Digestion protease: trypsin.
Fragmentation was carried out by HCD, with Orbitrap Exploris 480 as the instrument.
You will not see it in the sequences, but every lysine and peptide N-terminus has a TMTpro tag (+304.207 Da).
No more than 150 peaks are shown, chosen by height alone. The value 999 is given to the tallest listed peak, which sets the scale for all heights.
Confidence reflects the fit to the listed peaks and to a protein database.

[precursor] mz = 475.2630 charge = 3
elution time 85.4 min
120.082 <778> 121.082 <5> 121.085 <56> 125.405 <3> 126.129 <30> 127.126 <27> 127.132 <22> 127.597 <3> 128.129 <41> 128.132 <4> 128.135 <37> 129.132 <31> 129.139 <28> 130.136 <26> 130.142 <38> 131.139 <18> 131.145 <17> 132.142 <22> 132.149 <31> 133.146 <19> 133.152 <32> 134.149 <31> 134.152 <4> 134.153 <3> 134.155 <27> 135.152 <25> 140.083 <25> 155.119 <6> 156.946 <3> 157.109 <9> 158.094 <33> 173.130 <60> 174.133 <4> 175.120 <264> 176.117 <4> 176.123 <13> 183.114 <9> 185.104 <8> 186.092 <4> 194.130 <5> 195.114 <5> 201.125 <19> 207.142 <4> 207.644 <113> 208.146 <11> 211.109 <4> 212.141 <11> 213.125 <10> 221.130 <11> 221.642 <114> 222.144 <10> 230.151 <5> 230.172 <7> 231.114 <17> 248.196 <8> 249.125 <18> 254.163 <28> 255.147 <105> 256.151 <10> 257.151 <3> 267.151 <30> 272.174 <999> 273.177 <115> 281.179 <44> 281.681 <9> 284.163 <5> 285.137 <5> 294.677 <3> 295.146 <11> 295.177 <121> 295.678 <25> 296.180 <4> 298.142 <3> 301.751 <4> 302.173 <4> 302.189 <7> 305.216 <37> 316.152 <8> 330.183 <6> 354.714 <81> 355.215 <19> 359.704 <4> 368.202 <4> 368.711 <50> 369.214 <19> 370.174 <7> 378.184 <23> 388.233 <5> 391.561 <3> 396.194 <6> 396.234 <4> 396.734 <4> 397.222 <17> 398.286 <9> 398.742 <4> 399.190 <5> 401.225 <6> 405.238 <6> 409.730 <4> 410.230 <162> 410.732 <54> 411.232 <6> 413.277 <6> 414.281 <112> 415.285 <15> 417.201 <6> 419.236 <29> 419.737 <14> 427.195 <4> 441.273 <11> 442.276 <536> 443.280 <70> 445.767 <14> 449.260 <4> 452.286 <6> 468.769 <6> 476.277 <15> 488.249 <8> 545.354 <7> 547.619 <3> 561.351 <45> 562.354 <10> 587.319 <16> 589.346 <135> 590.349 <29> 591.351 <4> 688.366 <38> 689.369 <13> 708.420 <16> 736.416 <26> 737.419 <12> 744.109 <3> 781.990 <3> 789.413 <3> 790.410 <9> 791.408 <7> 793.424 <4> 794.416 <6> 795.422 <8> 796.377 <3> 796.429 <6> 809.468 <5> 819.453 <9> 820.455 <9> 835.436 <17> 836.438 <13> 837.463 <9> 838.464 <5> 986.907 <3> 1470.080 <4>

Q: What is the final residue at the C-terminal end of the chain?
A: It is arginine (R).

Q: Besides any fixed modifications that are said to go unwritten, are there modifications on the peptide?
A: No modifications to list.

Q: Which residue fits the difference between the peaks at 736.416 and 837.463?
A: Delta = 101.047; match: threonine (T) (residue mass 101.048).

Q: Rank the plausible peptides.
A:
- HFFTVTDPR - very strong

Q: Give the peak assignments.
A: [(272.17, "y2"), (120.08, "imm F"), (442.28, "b1"), (175.12, "y1"), (410.23, "b4-H2O^2"), (589.35, "b2"), (295.18, "b2^2"), (273.18, "y2+i"), (221.64, "b1^2"), (414.28, "a1"), (255.15, "y2-NH3"), (443.28, "b1+i"), (173.13, "internal TV-CO"), (121.09, "imm F+i"), (410.73, "b4-H2O^2+i"), (368.71, "b3^2"), (561.35, "a2"), (128.13, "tag reporter"), (688.37, "y6"), (130.14, "tag reporter"), (128.14, "tag reporter"), (305.22, "cleaved tag"), (158.09, "y1-NH3"), (133.15, "tag reporter"), (134.15, "tag reporter"), (132.15, "tag reporter"), (129.13, "tag reporter"), (267.15, "internal FF-CO"), (126.13, "tag reporter"), (419.24, "b4^2"), (590.35, "b2+i"), (129.14, "tag reporter"), (254.16, "y2-H2O"), (127.13, "tag reporter"), (134.16, "tag reporter"), (736.42, "b3"), (130.14, "tag reporter"), (135.15, "tag reporter"), (295.68, "b2^2+i"), (378.18, "internal FFT-H2O"), (132.14, "tag reporter"), (127.13, "tag reporter"), (369.21, "b3^2+i"), (201.13, "internal TV"), (133.15, "tag reporter"), (131.14, "tag reporter"), (249.13, "internal FT"), (835.44, "y7"), (131.15, "tag reporter"), (231.11, "internal FT-H2O"), (587.32, "y5"), (708.42, "a3"), (415.29, "a1+i"), (419.74, "b4^2+i"), (689.37, "y6+i"), (176.12, "y1+i"), (836.44, "y7+i"), (737.42, "b3+i"), (295.15, "internal FF"), (221.13, "internal FT-CO"), (222.14, "b1^2+i"), (562.35, "a2+i"), (256.15, "y2-NH3+i"), (837.46, "b4"), (819.45, "b4-H2O"), (820.46, "b4-H2O+i"), (183.11, "internal TV-H2O"), (157.11, "y1-H2O"), (488.25, "y4"), (316.15, "internal VTD"), (370.17, "y3-NH3"), (468.77, "b5^2"), (411.23, "b4-H2O^2+2i"), (417.20, "internal TVTD"), (396.19, "internal FFT"), (838.46, "b4+i"), (284.16, "internal TVT-H2O"), (809.47, "a4"), (296.18, "b2^2+2i"), (128.13, "tag reporter"), (302.17, "internal TVT"), (591.35, "b2+2i"), (359.70, "b3-H2O^2"), (134.15, "tag reporter"), (174.13, "internal TV-CO+i"), (298.14, "internal VTD-H2O"), (134.15, "tag reporter")]

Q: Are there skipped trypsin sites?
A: No site was missed.